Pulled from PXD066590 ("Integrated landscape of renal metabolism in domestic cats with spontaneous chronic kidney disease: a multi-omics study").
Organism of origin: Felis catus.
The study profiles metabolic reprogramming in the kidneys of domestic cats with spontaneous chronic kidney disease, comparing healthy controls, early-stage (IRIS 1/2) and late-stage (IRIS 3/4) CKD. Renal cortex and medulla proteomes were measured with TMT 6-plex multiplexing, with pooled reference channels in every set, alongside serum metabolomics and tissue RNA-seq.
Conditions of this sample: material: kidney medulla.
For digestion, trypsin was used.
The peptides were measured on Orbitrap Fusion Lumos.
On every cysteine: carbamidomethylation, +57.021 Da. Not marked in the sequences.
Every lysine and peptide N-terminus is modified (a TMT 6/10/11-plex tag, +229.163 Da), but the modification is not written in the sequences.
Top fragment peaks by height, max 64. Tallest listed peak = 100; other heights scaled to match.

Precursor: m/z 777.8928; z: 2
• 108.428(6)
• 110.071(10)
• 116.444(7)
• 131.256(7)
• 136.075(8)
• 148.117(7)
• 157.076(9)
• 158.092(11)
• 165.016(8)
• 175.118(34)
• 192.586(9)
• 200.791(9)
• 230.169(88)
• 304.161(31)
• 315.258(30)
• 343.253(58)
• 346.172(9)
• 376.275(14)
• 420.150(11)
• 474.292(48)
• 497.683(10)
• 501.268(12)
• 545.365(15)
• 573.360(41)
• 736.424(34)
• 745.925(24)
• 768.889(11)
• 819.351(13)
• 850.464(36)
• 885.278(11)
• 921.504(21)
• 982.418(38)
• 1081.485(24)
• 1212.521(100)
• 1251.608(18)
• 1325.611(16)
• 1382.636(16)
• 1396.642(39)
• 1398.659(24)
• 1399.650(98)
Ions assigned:
| m/z | ion |
|---|---|
| 136.075 | imm Y |
| 158.092 | y1-NH3 |
| 175.118 | y1 |
| 230.169 | cleaved tag |
| 304.161 | y2 |
| 315.258 | a1 |
| 343.253 | b1 |
| 474.292 | b2 |
| 545.365 | a3 |
| 573.360 | b3 |
| 736.424 | b4 |
| 768.889 | precursor-H2O 2+ |
| 819.351 | y7 |
| 850.464 | b5 |
| 921.504 | b6 |
| 982.418 | y8 |
| 1081.485 | y9 |
| 1212.521 | y10 |
| 1251.608 | b9 |
Candidate: IMVYNASNEER, probability 0.99
Formula: C63[13C]4H108N17[15N]O22S
Precursor mass error: -0.0 ppm
Intensity explained: 65%
Bond coverage: 8 of 10
From protein: Cordon-bleu ubiquitin-like domain-containing protein (COBLL1, A0ABI7ZK83)
Measured neutral mass: 1553.771 Da